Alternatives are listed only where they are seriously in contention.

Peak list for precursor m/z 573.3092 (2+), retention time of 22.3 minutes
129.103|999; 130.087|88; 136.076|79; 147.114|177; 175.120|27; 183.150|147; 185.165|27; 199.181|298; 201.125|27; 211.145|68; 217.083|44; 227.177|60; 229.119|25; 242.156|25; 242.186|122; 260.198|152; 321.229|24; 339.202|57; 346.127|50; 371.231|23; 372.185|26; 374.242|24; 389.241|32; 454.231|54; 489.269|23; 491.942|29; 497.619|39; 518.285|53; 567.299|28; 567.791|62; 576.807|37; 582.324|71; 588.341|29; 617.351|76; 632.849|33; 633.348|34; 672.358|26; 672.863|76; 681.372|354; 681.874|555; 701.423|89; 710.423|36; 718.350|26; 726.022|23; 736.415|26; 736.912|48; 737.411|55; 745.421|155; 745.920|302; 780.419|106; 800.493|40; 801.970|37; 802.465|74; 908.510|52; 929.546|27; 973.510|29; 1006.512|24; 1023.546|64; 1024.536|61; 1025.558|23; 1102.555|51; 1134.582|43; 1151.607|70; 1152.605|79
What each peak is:
  147.114 y1
  374.242 y4
  489.269 y5
  588.341 y6
  701.423 y7
  800.493 y8
  217.083 b2
  346.127 b3
  129.103 y1-H2O
  130.087 y1-NH3
  201.125 y2-NH3
Candidate: TDEVLVDVGAK (0.90)
Modifications: none
Molecular formula: C49H84N12O19
Calculated mass: 1144.5976 Da
Backbone bonds with an ion: 7 of 10
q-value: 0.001
Source protein: 4-hydroxy-3-methylbut-2-enyl diphosphate reductase (ispH, A0A1M6HHQ0)
Location: 357-367
Measured neutral mass: 1144.604 Da
Cleavage: one end was not made by the enzyme

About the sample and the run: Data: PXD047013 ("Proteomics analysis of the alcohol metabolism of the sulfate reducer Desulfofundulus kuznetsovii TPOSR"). Sample origin: Desulfofundulus sp. TPOSR. Conditions of this sample: strain: TPOSR (DSM 110707); genome: GCF_011393055.1; material: cells; treatment: methanol (20 mM) as electron donor; time: mid-exponential phase. The digest was prepared with trypsin. Precursors were fragmented using HCD; instrument: Orbitrap Exploris 480.